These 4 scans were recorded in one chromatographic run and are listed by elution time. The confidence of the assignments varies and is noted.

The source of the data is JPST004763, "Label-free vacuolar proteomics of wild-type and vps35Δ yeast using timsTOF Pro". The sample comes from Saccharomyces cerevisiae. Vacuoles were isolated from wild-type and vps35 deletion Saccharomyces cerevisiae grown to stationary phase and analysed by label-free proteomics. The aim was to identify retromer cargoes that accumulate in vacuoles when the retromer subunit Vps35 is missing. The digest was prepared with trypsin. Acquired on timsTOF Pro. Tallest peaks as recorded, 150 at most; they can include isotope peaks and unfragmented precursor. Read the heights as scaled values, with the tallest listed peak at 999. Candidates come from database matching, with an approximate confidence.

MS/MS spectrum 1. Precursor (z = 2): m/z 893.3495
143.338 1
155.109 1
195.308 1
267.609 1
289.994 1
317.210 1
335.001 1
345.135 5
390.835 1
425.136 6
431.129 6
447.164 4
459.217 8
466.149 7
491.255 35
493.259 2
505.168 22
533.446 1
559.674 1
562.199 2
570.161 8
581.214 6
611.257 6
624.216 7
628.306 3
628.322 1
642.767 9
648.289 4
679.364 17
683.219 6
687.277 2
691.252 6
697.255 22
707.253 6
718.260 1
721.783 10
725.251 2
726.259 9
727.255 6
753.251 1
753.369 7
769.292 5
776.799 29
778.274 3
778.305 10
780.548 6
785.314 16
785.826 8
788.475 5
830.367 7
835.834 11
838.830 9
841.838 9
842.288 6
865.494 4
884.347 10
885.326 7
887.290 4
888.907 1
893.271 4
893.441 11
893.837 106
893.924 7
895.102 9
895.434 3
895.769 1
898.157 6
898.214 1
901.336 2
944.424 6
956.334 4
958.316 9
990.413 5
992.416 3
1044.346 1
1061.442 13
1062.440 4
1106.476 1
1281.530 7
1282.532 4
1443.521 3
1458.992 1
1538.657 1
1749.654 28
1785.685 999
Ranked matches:
1. DTQC[Carbamidomethyl]GYAC[Carbamidomethyl]SDHGSATR | 90%
Formula: C68H104N24O29S2; Matched intensity: 74%
Peaks accounted for:
491.255	y(5)
628.322	y(6)
830.367	y(8)
990.413	y(9)
1061.442	y(10)
1281.530	y(12)
785.314	y(14)++
835.834	y(15)++
345.135	b(3)
505.168	b(4)
562.199	b(5)
725.251	b(6)
956.334	b(8)
776.799	y(14)-NH3++
707.253	b(6)-H2O
778.274	b(7)-H2O
697.255	a(6)
884.347	prec-H2O++
1785.685	prec
1062.440	y(10) isotope
1282.532	y(12) isotope

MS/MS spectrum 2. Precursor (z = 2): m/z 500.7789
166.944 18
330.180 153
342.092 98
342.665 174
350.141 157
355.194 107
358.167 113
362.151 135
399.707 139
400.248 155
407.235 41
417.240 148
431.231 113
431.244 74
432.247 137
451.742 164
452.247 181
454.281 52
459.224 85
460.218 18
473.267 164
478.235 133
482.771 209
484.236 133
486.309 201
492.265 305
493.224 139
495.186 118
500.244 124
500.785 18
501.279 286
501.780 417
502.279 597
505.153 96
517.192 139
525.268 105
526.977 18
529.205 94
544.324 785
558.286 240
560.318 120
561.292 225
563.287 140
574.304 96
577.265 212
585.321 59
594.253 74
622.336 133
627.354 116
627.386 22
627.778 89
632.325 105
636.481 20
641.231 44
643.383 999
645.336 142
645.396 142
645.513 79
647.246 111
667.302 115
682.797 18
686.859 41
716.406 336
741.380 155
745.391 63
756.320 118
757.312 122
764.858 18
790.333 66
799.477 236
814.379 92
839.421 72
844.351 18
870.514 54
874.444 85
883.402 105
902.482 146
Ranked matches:
1. GGSGVVLQQR | 90%
Formula: C41H73N15O14; Matched intensity: 24%
Peaks accounted for:
431.231	y(3)
544.324	y(4)
643.383	y(5)
799.477	y(7)
400.248	y(7)++
358.167	b(5)
492.265	prec-NH3++

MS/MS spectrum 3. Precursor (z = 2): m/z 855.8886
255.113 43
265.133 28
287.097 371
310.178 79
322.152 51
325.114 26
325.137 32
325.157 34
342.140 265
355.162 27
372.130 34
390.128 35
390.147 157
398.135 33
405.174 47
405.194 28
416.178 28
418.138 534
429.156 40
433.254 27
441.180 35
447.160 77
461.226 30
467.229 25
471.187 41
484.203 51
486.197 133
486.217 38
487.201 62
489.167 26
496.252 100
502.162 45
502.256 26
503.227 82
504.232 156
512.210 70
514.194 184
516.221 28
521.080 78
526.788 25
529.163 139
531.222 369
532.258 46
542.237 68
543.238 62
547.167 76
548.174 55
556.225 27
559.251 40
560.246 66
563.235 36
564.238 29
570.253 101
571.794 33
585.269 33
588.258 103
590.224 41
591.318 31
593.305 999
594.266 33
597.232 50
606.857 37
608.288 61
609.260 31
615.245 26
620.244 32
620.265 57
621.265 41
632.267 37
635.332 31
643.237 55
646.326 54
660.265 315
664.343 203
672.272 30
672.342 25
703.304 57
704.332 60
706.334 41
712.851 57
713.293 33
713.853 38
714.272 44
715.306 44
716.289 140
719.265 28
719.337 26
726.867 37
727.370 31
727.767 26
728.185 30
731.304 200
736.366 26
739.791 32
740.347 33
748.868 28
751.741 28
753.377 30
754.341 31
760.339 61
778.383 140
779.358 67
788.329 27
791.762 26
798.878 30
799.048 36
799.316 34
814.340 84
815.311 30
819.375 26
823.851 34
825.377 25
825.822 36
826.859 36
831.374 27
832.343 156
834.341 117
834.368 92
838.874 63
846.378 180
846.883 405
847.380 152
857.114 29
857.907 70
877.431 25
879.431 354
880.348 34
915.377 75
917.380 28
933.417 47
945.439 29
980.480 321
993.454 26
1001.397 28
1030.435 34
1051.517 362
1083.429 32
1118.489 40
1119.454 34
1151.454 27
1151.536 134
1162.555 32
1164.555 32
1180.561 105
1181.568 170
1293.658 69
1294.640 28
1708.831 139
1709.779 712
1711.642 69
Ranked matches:
1. GC[Carbamidomethyl]QTIFAVDVGSADDR | 90%
Formula: C70H111N21O27S; Matched intensity: 11%
Peaks accounted for:
405.174	y(3)
563.235	y(5)
620.265	y(6)
719.337	y(7)
834.368	y(8)
933.417	y(9)
1151.536	y(11)
447.160	b(4)
560.246	b(5)
877.431	b(8)
429.156	b(4)-H2O
542.237	b(5)-H2O
760.339	b(7)-H2O
846.883	prec-H2O++
621.265	y(6) isotope
847.380	prec-H2O++ isotope

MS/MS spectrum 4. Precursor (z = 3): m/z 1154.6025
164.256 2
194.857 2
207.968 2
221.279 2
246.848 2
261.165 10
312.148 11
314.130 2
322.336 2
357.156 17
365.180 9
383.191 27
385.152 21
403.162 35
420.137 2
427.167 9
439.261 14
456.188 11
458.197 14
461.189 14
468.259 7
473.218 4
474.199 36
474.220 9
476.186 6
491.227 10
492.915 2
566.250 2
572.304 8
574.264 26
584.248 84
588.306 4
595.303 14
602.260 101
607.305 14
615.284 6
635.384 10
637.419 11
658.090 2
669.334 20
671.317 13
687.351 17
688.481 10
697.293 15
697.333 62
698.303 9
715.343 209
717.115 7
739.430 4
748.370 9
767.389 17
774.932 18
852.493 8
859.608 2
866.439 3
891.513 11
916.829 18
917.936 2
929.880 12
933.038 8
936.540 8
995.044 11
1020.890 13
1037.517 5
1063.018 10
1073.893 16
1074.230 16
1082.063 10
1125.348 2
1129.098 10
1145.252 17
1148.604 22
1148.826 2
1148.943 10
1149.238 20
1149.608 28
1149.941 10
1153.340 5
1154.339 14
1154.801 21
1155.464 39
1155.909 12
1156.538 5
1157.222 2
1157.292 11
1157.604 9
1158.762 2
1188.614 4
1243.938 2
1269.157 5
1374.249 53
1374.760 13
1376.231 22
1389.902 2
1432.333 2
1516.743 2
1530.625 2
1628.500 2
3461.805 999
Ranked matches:
1. ELC[Carbamidomethyl]AQLPITVLVNNVGQSHSIPVPFLETEEK | 60%
2. other | 40%
Peaks accounted for:
748.370	y(6)
1188.614	y(10)
1063.018	y(19)++
1269.157	y(23)++
1374.249	y(25)++
1073.893	y(29)+++
403.162	b(3)
474.199	b(4)
602.260	b(5)
715.343	b(6)
385.152	b(3)-H2O
456.188	b(4)-H2O
584.248	b(5)-H2O
697.333	b(6)-H2O
1129.098	b(21)-NH3++
574.264	a(5)
687.351	a(6)
1148.604	prec-H2O+++
3461.805	prec
473.218	int LC[Carbamidomethyl]AQ
1074.230	y(29)+++ isotope
1148.943	prec-H2O+++ isotope
1374.760	y(25)++ isotope